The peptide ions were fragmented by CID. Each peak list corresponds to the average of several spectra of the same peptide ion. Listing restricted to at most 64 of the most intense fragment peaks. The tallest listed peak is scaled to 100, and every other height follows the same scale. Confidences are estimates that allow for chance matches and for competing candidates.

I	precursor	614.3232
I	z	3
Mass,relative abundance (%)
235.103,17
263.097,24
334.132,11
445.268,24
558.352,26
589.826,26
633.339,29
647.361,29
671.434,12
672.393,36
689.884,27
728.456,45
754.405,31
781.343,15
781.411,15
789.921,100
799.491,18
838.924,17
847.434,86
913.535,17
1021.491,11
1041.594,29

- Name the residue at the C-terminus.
  Lysine, written K.

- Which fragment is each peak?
  y(16)++ 789.921, y(17)++ 847.434, y(7)+ 728.456, y(15)++ 754.405, y(11)+ 1041.594, y(13)++ 633.339, y(14)++ 689.884, y(12)++ 589.826, y(5)+ 558.352, y(4)+ 445.268, b(2)+ 263.097, y(8)+ 799.491, a(2)+ 235.103, y(9)+ 913.535, y(16)-NH3++ 781.411, y(6)+ 671.434, b(3)+ 334.132

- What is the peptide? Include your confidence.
    FDAELSHGANAGLINALK (0.99)